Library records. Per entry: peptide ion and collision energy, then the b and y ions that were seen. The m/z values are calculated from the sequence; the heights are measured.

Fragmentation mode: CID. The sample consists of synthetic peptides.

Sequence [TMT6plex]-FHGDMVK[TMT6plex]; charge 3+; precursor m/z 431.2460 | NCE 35
238.1757 [2] (y2++),
257.6524 [12] (b2++),
286.1631 [6] (b3++),
303.6960 [1] (y3++),
343.6766 [100] (b4++),
361.2094 [1] (y4++),
376.2757 [75] (y1),
377.2386 [18] (b1),
389.7202 [6] (y5++),
409.1968 [51] (b5++),
458.2496 [3] (y6++),
458.7310 [30] (b6++),
475.3441 [36] (y2),
514.2975 [15] (b2),
571.3190 [1] (b3),
606.3846 [16] (y3),
686.3459 [5] (b4),
721.4116 [3] (y4),
778.4330 [3] (y5),
817.3864 [3] (b5)

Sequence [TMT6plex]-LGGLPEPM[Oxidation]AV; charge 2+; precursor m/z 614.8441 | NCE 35
189.1234 [1] (y2),
343.2543 [5] (b1),
400.2757 [1] (b2),
433.2115 [80] (y4),
457.2972 [4] (b3),
562.2542 [4] (y5),
570.3813 [65] (b4),
659.3069 [42] (y6),
667.4340 [1] (b5),
772.3909 [2] (y7),
796.4766 [100] (b6),
886.4339 [4] (y9),
1040.5648 [6] (b8)

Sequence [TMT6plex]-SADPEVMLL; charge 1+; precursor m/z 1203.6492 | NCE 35
388.2393 [3] (b2),
503.2663 [100] (b3),
701.3902 [6] (y6),
729.3616 [23] (b5),
828.4301 [36] (b6),
959.4705 [59] (b7),
1072.5546 [78] (b8)

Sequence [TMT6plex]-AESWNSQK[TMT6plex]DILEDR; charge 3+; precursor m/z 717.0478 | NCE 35
290.1459 [20] (y2),
301.2073 [6] (b1),
419.1885 [2] (y3),
430.2499 [12] (b2),
517.2819 [8] (b3),
532.2725 [5] (y4),
559.3243 [5] (y7++),
623.3536 [2] (y8++),
645.3566 [59] (y5),
666.8697 [7] (y9++),
695.3800 [22] (b8++),
703.3613 [7] (b4),
723.8911 [2] (y10++),
752.8934 [96] (b9++),
760.3835 [6] (y6),
809.4355 [22] (b10++),
817.4042 [11] (b5),
860.4468 [22] (y12++),
865.9775 [37] (b11++),
904.4362 [4] (b6),
924.9681 [5] (y13++),
930.4988 [100] (b12++),
988.0123 [93] (b13++),
1032.4948 [4] (b7),
1117.6415 [1] (y7),
1332.7321 [1] (y9)

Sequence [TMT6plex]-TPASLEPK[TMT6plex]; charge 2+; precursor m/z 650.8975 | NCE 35
331.2179 [41] (b1),
376.2757 [9] (y1),
473.3285 [100] (y2),
485.7922 [6] (y7++),
499.3078 [6] (b3),
586.3398 [11] (b4),
602.3711 [11] (y3),
699.4238 [10] (b5),
715.4551 [6] (y4),
802.4872 [10] (y5),
828.4664 [53] (b6),
873.5243 [3] (y6),
925.5192 [1] (b7),
970.5771 [80] (y7)

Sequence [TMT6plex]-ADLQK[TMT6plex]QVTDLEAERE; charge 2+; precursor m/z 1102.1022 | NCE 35
416.2343 [17] (b2),
433.2041 [2] (y3),
504.2412 [19] (y4),
529.3184 [4] (b3),
621.3845 [2] (b7++),
633.2839 [4] (y5),
657.3769 [7] (b4),
729.4219 [20] (b9++),
746.3679 [100] (y6),
773.9174 [4] (y11++),
785.9639 [4] (b10++),
837.9467 [1] (y12++),
850.4852 [9] (b11++),
861.3948 [10] (y7),
886.0037 [10] (b12++),
894.4886 [94] (y13++),
950.5250 [10] (b13++),
952.0021 [13] (y14++),
962.4425 [13] (y8),
1014.6348 [20] (b5),
1028.5756 [16] (b14++),
1061.5110 [10] (y9),
1142.6934 [11] (b6),
1189.5696 [8] (y10),
1241.7618 [11] (b7),
1342.8094 [5] (b8),
1457.8364 [86] (b9),
1546.8274 [7] (y11),
1570.9205 [4] (b10),
1674.8860 [2] (y12),
1699.9630 [12] (b11),
1771.0002 [2] (b12),
1787.9701 [12] (y13),
1900.0427 [8] (b13),
1902.9969 [2] (y14)

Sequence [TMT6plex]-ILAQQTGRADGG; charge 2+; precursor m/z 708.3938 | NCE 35
248.0877 [1] (y3),
343.2543 [8] (b1),
456.3383 [6] (b2),
527.3754 [6] (b3),
532.2474 [3] (y6),
537.2703 [1] (y11++),
549.3351 [10] (b8++),
584.8536 [3] (b9++),
633.2951 [4] (y7),
642.3671 [100] (b10++),
655.4340 [6] (b4),
670.8778 [5] (b11++),
761.3536 [1] (y8),
783.4926 [4] (b5),
884.5403 [3] (b6),
889.4122 [3] (y9),
941.5618 [3] (b7),
960.4493 [8] (y10),
1073.5334 [12] (y11)

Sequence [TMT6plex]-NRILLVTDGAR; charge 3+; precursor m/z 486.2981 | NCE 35
175.1190 [7] (y1),
250.6608 [4] (b2++),
303.1775 [34] (y3),
307.2028 [2] (b3++),
363.7448 [3] (b4++),
418.2045 [4] (y4),
420.2869 [7] (b5++),
469.8211 [9] (b6++),
519.2521 [10] (y5),
520.3449 [8] (b7++),
557.3406 [1] (y10++),
577.8584 [100] (b8++),
606.3691 [14] (b9++),
618.3206 [7] (y6),
641.8876 [11] (b10++),
731.4046 [3] (y7),
839.5665 [1] (b5),
844.4887 [1] (y8),
957.5728 [1] (y9)

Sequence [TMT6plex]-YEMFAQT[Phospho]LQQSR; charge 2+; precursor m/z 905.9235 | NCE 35
262.1510 [2] (y2),
390.2096 [12] (y3),
393.2336 [16] (b1),
506.2346 [1] (y8++),
518.2681 [26] (y4),
522.2761 [40] (b2),
579.7688 [2] (y9++),
631.3522 [100] (y5),
645.2891 [1] (y10++),
653.3166 [33] (b3),
800.3850 [41] (b4),
812.3662 [20] (y6),
871.4221 [37] (b5),
999.4807 [36] (b6),
1011.4619 [12] (y8),
1158.5303 [12] (y9),
1289.5708 [12] (y10),
1418.6134 [3] (y11),
1421.6373 [11] (b9),
1549.6959 [6] (b10),
1636.7280 [2] (b11)

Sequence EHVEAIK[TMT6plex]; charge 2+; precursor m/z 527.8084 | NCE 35
248.1135 [10] (b4++),
267.1088 [34] (b2),
283.6321 [2] (b5++),
340.1741 [3] (b6++),
345.2234 [2] (y4++),
366.1772 [30] (b3),
376.2757 [100] (y1),
394.7576 [6] (y5++),
463.2870 [24] (y6++),
489.3598 [82] (y2),
495.2198 [41] (b4),
560.3969 [41] (y3),
566.2569 [23] (b5),
679.3409 [36] (b6),
689.4395 [62] (y4),
788.5079 [73] (y5),
925.5668 [4] (y6)